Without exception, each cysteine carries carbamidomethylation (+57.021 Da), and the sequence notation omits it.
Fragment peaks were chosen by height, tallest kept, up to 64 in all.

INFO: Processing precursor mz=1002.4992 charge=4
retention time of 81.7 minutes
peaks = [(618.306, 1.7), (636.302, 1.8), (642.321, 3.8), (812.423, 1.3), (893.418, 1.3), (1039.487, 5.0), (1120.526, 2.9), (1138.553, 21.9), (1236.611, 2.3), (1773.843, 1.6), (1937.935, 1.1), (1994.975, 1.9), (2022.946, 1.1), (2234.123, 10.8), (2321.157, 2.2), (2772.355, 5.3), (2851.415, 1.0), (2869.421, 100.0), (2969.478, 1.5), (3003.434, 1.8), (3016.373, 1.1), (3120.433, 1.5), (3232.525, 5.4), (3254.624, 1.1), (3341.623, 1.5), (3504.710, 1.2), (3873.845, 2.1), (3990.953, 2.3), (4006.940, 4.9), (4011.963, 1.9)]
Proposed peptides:
- QNFIYSGTQVPPPADASPGGNFYGGGNAEILNLDEIRK, probability 0.60
- other, probability 0.40
Ions assigned: 893.418 (b8-H2O+) | 1039.487 (b9+) | 1138.553 (b10+) | 1773.843 (b17+) | 2234.123 (y21+) | 2321.157 (y22+) | 2772.355 (y27+) | 2851.415 (y28-H2O+) | 2869.421 (y28+) | 3120.433 (b31+) | 3254.624 (y32+) | 3341.623 (y33+) | 3504.710 (y34+) | 4006.940 (precursor+)

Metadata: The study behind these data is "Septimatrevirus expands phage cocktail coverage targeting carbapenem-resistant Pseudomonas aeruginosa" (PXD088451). The digest was prepared with trypsin. Instrument used: timsTOF HT.